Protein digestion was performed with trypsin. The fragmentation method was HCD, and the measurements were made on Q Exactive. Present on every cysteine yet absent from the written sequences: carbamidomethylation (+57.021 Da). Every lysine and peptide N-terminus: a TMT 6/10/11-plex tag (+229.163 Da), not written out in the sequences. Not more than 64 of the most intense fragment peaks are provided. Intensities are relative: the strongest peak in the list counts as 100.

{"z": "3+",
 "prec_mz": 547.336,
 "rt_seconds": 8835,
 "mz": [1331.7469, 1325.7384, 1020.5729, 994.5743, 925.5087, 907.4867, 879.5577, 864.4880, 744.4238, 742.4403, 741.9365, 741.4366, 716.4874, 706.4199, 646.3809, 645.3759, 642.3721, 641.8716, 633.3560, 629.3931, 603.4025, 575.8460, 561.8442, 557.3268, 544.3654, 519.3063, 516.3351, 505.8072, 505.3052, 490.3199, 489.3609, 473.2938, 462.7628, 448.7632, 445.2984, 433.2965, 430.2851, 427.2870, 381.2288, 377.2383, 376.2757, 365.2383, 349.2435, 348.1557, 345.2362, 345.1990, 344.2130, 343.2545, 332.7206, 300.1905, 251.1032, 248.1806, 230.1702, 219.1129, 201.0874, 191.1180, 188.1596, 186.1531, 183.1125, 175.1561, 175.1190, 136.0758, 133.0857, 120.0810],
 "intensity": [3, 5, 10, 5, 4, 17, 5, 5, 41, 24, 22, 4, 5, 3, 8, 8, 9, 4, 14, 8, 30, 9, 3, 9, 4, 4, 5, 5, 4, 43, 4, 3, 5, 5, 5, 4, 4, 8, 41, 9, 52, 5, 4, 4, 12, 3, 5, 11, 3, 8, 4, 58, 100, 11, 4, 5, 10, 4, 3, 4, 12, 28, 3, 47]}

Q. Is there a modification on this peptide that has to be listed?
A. No, nothing to report.

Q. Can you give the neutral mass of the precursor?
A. In daltons, 1638.986, from (m/z − 1.00728) × 3.

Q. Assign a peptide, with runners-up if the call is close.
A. FLRDYILNK
Posterior probability: 0.99

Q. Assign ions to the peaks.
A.
imm(F)	120.0810
imm(Y)	136.0758
whole tag	230.1702
a1	349.2435
y1	376.2757
b1	377.2383
b4++	381.2288
b5++	462.7628
y2-NH3	473.2938
b2	490.3199
b6++	519.3063
b7++	575.8460
y3	603.4025
b3-NH3	629.3931
y4	716.4874
b4-NH3	744.4238
y5	879.5577
b5-NH3	907.4867
y6	994.5743
b6-NH3	1020.5729

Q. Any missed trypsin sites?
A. The peptide has 1, after R3.